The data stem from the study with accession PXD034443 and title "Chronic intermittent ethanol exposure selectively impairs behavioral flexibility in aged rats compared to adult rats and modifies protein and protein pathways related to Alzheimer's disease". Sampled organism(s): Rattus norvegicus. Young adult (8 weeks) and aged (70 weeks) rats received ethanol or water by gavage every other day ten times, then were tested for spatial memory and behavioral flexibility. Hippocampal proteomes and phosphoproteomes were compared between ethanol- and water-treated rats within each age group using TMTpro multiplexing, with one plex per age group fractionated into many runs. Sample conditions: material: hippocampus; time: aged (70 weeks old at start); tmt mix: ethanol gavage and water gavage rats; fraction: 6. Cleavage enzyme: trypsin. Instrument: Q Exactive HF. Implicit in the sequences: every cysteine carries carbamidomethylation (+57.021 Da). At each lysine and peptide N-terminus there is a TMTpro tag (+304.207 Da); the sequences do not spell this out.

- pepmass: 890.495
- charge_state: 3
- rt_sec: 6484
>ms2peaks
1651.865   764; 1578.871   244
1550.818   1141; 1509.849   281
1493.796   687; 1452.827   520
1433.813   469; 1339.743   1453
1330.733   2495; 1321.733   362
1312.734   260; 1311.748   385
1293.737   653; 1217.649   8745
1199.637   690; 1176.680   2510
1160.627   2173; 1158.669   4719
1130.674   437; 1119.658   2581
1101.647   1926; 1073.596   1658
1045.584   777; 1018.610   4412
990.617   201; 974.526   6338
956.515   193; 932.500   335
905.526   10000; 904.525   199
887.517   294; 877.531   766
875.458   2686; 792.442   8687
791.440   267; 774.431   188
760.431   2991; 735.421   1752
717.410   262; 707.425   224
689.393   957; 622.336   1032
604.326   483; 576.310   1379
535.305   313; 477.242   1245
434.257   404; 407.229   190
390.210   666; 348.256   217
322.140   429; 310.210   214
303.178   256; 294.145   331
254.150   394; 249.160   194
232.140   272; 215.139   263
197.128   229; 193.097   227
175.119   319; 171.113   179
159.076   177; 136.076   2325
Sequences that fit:
#1 ETSLGLLTGYLGSVVDAIVSSAGR | 0.99
Mods: only the fixed ones | Theoretical neutral mass: 2668.4608 Da | Share of listed intensity explained: 94% | Protein match: RAS protein activator like 1 (Rasal1, D3ZHY9) | Protein's organism: Rattus norvegicus | Order taken from the database: none
Fragment matches:
175.119 → y1
232.140 → y2
303.178 → y3
390.210 → y4
477.242 → y5
576.310 → y6
689.393 → y7
760.431 → y8
875.458 → y9
974.526 → y10
1073.596 → y11
1160.627 → y12
1217.649 → y13
1330.733 → y14
1493.796 → y15
1550.818 → y16
1651.865 → y17
434.257 → b1
535.305 → b2
622.336 → b3
735.421 → b4
792.442 → b5
905.526 → b6
1018.610 → b7
1119.658 → b8
1176.680 → b9
1339.743 → b10
1452.827 → b11
1509.849 → b12
956.515 → y10-H2O
1199.637 → y13-H2O
1312.734 → y14-H2O
604.326 → b3-H2O
717.410 → b4-H2O
774.431 → b5-H2O
887.517 → b6-H2O
1101.647 → b8-H2O
1158.669 → b9-H2O
1321.733 → b10-H2O
1578.871 → b13-H2O
707.425 → a4
877.531 → a6
990.617 → a7
1311.748 → a10
159.076 → int(TG)
171.113 → int(LG)
197.128 → int(LT-H2O)
215.139 → int(LT)
322.140 → int(TGY)
136.076 → imm(Y)